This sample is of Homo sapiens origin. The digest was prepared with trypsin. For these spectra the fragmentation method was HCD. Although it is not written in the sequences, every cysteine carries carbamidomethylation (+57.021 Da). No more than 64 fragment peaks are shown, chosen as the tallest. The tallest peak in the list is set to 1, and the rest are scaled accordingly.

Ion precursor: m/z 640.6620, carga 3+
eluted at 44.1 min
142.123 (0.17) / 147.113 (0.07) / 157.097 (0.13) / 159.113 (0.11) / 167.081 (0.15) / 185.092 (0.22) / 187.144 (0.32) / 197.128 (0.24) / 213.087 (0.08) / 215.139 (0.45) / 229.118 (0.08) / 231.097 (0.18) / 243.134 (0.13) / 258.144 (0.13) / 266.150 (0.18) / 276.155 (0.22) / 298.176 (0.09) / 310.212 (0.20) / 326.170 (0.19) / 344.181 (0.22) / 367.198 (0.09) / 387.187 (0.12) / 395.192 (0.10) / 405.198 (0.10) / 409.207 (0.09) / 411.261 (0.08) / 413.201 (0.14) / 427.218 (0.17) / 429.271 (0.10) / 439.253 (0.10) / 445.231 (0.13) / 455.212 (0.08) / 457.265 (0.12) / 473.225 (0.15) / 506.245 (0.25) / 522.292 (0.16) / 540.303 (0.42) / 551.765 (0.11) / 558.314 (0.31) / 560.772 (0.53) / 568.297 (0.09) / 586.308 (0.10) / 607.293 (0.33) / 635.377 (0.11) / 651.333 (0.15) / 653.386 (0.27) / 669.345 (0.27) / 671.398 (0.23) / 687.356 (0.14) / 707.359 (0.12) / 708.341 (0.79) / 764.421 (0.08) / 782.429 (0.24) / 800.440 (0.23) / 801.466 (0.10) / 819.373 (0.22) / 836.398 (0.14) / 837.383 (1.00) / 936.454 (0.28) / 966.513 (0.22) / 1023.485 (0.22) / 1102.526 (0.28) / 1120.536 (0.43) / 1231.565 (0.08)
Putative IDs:
1. ITLTEIEPSVETTTQ[+0.9840]EK	very high
Mods: deamidation on Q15
Mass error: +1.0 ppm
Matched intensity: 81%
Backbone bonds with an ion: 14 of 16
From protein: Reticulon-1 (RTN1, Q16799)
Peak annotations:
  147.11 y_1
  157.10 internal-PS-CO
  167.08 internal-PS-H2O
  185.09 internal-PS
  187.14 a_2
  197.13 b_2-H2O
  213.09 internal-TE-H2O
  215.14 b_2
  229.12 internal-VE
  231.10 internal-TE
  243.13 internal-EI
  258.14 y_2-H2O
  276.16 y_2
  310.21 b_3-H2O
  326.17 internal-LTE-H2O
  344.18 internal-LTE
  387.19 y_3-H2O
  405.20 y_3
  411.26 b_4-H2O
  413.20 internal-EPSV
  427.22 internal-IEPS
  429.27 b_4
  445.23 internal-TLTE
  457.27 internal-LTEI
  473.23 internal-TEIE
  506.25 y_4
  540.30 b_5-H2O
  551.77 y_10-H2O 2+
  558.31 b_5
  560.77 y_10 2+
  607.29 y_5
  653.39 b_6-H2O
  671.40 b_6
  708.34 y_6
  782.43 b_7-H2O
  800.44 b_7
  819.37 y_7-H2O
  837.38 y_7
  936.45 y_8
  966.51 b_9-H2O
  1023.49 y_9
  1102.53 y_10-H2O
  1120.54 y_10
  1231.57 y_11-H2O